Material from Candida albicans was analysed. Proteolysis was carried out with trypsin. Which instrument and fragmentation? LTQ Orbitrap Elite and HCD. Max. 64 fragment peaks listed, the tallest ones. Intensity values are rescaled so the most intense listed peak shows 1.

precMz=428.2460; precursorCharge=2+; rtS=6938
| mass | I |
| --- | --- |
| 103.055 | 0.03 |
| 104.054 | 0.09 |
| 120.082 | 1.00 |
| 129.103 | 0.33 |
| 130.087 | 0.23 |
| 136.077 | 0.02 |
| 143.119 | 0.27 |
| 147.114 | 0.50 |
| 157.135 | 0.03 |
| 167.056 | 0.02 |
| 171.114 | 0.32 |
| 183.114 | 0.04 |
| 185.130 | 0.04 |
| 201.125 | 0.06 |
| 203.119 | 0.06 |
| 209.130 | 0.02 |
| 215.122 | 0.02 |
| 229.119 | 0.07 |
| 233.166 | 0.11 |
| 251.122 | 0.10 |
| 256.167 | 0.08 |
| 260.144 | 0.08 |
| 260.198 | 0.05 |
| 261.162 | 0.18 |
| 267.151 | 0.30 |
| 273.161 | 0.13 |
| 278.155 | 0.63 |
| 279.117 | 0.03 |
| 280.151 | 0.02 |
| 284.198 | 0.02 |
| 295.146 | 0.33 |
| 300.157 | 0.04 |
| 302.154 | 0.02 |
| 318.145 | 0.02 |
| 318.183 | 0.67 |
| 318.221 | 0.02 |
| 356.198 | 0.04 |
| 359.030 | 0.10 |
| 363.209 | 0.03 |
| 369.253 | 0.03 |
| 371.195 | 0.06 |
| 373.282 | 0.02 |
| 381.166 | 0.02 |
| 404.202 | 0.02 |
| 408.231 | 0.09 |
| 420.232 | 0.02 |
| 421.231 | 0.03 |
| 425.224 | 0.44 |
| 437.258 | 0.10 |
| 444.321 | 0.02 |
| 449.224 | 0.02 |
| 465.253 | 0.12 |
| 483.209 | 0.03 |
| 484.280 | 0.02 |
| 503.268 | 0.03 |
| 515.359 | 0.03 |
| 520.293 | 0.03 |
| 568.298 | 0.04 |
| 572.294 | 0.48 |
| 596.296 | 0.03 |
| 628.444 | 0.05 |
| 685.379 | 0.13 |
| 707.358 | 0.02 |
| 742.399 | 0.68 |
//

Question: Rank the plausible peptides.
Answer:
1. LGIFFMK 0.99

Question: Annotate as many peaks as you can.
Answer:
120.08,Imm-F
742.40,y6
318.18,internal GIF
278.16,y2
147.11,y1
572.29,y4
425.22,y3
295.15,internal FF
129.10,y1-H2O
171.11,b2
267.15,internal FF-CO
143.12,a2
130.09,y1-NH3
261.16,internal IF
685.38,y5
465.25,internal GIFF
233.17,internal IF-CO
251.12,internal FM-CO
408.23,internal IFF
104.05,Imm-M
260.14,y2-H2O
279.12,internal FM
284.20,b3
Another precursor seems to contribute: LDLAAILK (2+), giving b2 229.12, y2 260.20, y3 373.28, y4 444.32, b5 484.28, y5 515.36, y6 628.44